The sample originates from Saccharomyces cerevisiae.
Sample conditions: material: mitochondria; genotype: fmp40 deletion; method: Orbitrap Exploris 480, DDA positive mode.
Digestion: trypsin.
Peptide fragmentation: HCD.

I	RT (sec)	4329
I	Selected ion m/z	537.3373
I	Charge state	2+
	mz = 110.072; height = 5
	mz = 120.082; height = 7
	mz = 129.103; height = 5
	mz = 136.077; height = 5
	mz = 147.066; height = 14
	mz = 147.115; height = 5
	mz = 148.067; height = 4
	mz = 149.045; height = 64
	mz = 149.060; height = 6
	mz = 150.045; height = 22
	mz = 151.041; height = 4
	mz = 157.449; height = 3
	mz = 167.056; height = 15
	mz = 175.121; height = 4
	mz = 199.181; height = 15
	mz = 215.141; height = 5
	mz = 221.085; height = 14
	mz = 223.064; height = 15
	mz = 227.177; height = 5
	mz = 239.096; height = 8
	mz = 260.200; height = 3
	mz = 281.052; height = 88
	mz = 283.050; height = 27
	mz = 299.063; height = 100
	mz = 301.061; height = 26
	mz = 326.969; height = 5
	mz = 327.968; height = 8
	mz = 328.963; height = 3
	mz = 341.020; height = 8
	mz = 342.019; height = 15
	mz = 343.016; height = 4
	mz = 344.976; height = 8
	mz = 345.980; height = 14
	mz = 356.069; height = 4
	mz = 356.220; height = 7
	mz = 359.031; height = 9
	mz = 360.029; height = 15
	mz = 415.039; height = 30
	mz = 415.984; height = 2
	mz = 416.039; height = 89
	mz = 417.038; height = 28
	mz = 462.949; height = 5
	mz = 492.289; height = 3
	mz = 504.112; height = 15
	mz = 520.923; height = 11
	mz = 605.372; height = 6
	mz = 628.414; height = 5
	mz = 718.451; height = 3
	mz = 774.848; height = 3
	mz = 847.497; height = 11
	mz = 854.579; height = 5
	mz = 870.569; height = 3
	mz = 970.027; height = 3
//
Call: LIEILMTIK (probable)
PTMs: none
Calculated monoisotopic mass: 1072.6566 Da
Precursor error: +3.2 ppm
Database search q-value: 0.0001
From protein: Protein arginine methyltransferase NDUFAF7 homolog, mitochondrial (YKL162C, P36052)
Protein positions: 270-278
Neutral mass: 1072.660 Da
Order not shown by the fragments: M6-T7
What each peak is:
| m/z | ion |
|---|---|
| 129.103 | y1-H2O |
| 147.115 | y1 |
| 199.181 | a2 |
| 227.177 | b2 |
| 260.200 | y2 |
| 356.220 | b3 |
| 492.289 | y4 |
| 605.372 | y5 |
| 718.451 | y6 |
| 847.497 | y7 |